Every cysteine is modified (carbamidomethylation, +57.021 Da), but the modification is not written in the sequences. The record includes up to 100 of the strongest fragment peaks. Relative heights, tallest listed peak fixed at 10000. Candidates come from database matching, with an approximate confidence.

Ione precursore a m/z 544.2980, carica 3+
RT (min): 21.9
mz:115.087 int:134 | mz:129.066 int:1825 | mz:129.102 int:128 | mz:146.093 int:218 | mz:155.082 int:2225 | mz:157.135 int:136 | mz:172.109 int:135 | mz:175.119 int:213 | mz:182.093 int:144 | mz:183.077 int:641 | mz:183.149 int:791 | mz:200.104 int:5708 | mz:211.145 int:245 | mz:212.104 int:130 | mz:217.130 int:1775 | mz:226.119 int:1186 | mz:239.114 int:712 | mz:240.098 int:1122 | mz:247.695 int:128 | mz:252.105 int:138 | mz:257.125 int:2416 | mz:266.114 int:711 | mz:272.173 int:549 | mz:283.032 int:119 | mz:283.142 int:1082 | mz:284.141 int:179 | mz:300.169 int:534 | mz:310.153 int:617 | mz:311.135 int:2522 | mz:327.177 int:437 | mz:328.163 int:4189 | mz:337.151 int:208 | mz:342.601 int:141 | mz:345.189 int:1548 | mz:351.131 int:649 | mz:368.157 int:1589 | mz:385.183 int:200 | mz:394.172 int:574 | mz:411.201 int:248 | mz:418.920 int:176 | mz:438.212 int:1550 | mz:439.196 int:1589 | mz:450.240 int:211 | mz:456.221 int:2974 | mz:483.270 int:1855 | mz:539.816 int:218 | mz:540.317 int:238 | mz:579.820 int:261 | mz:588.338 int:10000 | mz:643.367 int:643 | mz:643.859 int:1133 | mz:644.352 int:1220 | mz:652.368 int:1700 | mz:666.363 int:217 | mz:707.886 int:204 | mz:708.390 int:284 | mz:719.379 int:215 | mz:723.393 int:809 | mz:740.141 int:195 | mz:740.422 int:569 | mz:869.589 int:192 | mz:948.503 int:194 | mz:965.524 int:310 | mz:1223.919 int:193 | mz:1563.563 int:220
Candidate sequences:
1. AGAQQPLPQPQSRPR	confident, 99%
Mods: none; Chemical formula: C69H115N25O21; Mass error: +1.4 ppm; Observed mass: 1629.872 Da
What each peak is: 175.119 (y1) | 272.173 (y2) | 643.367 (y5) | 740.422 (y6) | 965.524 (y8) | 483.270 (y8 2+) | 539.816 (y9 2+) | 588.338 (y10 2+) | 652.368 (y11 2+) | 129.066 (b2) | 200.104 (b3) | 328.163 (b4) | 456.221 (b5) | 666.363 (b7) | 723.393 (y6-NH3) | 948.503 (y8-NH3) | 579.820 (y10-NH3 2+) | 643.859 (y11-NH3 2+) | 707.886 (y12-NH3 2+) | 182.093 (b3-H2O) | 310.153 (b4-H2O) | 311.135 (b4-NH3) | 438.212 (b5-H2O) | 439.196 (b5-NH3) | 172.109 (a3) | 300.169 (a4) | 183.149 (internal-PL-CO) | 211.145 (internal-PL) | 226.119 (internal-QP) | 257.125 (internal-QQ) | 385.183 (internal-GAQQ) | 540.317 (y9 2+ isotope) | 708.390 (y12-NH3 2+ isotope)

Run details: The sample comes from Homo sapiens. Cleavage enzyme: trypsin. Fragmentation by HCD.